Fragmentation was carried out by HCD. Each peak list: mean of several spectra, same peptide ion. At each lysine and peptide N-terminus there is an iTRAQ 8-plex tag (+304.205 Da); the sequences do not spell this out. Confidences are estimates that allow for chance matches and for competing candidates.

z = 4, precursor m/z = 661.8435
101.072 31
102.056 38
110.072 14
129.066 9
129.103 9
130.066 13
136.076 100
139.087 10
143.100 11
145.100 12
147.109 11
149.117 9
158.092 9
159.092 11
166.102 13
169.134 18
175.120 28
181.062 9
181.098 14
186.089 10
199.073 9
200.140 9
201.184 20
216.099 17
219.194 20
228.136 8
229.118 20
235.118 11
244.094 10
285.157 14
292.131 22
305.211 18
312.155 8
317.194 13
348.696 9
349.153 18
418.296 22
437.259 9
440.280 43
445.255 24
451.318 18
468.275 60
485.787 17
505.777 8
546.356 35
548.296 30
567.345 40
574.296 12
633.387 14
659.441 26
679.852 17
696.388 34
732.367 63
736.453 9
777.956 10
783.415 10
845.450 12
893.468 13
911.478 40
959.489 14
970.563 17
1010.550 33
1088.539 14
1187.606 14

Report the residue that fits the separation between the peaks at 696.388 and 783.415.
Spacing 87.027 -> serine (S), residue mass 87.032.

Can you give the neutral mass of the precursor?
The value is 2643.345 Da, the product of (m/z − 1.00728) and 4.

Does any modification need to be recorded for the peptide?
No.

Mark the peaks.
175.12 -> y1 +R | 317.19 -> y3 +AA | 445.26 -> y4 +Q | 574.30 -> y5 +E | 732.37 -> y7 +AS | 845.45 -> y8 +L | 959.49 -> y9 +N | 1088.54 -> y10 +E | 1187.61 -> y11 +V | 468.28 -> b1 +Y | 567.35 -> b2 +V | 696.39 -> b3 +E | 783.42 -> b4 +S | 911.48 -> b5 +Q | 1010.55 -> b6 +V | 158.09 -> y1-NH3 | 893.47 -> b5-H2O | 440.28 -> a1 | 186.09 -> int. QG | 200.14 -> int. QV-CO | 216.10 -> int. SQ | 228.14 -> int. QV | 229.12 -> int. VE | 244.09 -> int. EN | 285.16 -> int. QGV | 292.13 -> int. YQ | 349.15 -> int. YQG | 101.07 -> immonium Q | 102.06 -> immonium E | 136.08 -> immonium Y | 305.21 -> intact tag

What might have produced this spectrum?
1. YVESQVYQGVVENLASEQAAR	99%

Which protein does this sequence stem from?
ATP synthase gamma chain (atpG, P0ABA6), residues 223 to 243.

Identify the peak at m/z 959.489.
The ion y9 gives the peak at m/z 959.489; it corresponds to the last 9 residues (NLASEQAAR), charge 1+.